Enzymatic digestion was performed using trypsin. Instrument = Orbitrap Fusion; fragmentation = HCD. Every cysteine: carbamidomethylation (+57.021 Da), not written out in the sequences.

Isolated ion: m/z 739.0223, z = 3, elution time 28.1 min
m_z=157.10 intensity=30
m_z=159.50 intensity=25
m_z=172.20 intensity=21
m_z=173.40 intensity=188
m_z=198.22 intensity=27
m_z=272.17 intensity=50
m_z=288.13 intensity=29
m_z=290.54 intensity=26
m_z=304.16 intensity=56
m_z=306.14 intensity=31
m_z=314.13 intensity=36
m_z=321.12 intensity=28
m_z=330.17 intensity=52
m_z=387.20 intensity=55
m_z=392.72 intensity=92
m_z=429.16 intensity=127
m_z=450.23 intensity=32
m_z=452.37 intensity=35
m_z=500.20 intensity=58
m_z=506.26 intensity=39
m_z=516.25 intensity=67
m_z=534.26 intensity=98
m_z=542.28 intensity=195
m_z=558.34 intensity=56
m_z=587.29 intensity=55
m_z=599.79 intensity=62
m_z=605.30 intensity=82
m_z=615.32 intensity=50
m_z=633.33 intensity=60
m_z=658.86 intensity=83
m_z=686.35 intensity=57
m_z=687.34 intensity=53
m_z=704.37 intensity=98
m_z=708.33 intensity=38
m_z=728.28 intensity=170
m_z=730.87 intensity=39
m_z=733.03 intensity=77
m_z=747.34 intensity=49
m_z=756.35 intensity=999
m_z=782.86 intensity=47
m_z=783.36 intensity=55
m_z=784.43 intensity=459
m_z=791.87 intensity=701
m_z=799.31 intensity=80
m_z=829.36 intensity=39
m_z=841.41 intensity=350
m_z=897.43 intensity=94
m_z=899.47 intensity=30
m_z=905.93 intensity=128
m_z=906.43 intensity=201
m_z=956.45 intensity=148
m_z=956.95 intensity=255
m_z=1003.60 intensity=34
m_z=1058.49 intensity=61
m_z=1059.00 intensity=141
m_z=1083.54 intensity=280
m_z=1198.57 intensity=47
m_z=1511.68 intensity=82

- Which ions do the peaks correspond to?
  272.17 y2+ +PR, 558.34 y5+ +GTK, 784.43 y7+ +PE, 392.72 y7++, 450.23 y8++ +D, 1083.54 y10+ +PS, 542.28 y10++, 1198.57 y11+ +D, 599.79 y11++, 756.35 y14++ +PTD, 791.87 y15++ +A, 841.41 y16++ +V, 905.93 y17++ +E, 956.45 y18++ +T, 1058.49 y20++ +GF, 157.10 b2+ +VG, 304.16 b3+ +F, 534.26 b5+ +TE, 633.33 b6+ +V, 704.37 b7+ +A, 747.34 y14-H2O++, 782.86 y15-H2O++, 783.36 y15-NH3++, 387.20 b4-H2O+, 516.25 b5-H2O+, 615.32 b6-H2O+, 686.35 b7-H2O+, 506.26 a5+, 733.03 parent-H2O+++, 288.13 internal GFT-H2O, 306.14 internal GFT, 330.17 internal TEV, 429.16 internal PTDD, 906.43 y17++ 13C, 956.95 y18++ 13C, 1059.00 y20++ 13C

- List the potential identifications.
  - VGFTEVAPTDDPSDPEGTKPR - firm

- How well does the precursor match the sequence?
  Calculated m/z: 739.0220; error: +0.5 ppm.